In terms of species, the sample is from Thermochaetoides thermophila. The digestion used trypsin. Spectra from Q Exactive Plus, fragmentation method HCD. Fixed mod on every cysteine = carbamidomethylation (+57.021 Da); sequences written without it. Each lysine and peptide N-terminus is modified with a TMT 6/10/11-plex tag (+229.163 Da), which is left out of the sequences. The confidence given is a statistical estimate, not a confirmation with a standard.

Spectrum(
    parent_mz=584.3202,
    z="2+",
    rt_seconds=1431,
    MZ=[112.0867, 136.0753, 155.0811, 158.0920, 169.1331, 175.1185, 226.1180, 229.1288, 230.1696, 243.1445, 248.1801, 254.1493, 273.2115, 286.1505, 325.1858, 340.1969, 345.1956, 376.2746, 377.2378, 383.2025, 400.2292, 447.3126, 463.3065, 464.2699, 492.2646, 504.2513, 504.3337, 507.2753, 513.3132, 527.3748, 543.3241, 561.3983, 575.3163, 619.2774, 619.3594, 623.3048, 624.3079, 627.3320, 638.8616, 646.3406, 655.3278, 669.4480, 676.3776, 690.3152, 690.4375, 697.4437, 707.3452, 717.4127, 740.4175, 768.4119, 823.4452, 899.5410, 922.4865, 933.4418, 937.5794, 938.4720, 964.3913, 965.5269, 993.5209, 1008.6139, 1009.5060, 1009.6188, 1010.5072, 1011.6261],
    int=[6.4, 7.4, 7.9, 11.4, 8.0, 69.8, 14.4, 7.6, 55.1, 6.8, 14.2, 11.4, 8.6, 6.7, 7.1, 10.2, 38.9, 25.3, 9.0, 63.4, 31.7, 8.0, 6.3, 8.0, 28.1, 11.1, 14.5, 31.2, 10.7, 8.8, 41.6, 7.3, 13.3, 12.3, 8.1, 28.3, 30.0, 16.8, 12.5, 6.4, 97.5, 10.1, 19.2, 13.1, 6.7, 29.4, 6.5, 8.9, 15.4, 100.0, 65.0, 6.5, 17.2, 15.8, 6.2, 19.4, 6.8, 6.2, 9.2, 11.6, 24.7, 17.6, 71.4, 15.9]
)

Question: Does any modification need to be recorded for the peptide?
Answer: No, none to report.

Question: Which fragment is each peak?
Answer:
  175.12 y1
  400.23 y4
  513.31 y5
  676.38 y6
  823.45 y7
  345.20 b1
  492.26 b2
  655.33 b3
  768.41 b4
  922.49 b6
  993.52 b7
  158.09 y1-NH3
  229.13 y2-NH3
  286.15 y3-NH3
  383.20 y4-NH3
  464.27 a2
  627.33 a3
  740.42 a4
  965.53 a7
  575.32 p-H2O 2+
  155.08 int PG
  226.12 int PGA
  112.09 imm(R-NH3)
  136.08 imm(Y)
  230.17 intact tag

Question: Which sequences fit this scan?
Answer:
  DFYLPGAR: high, 99%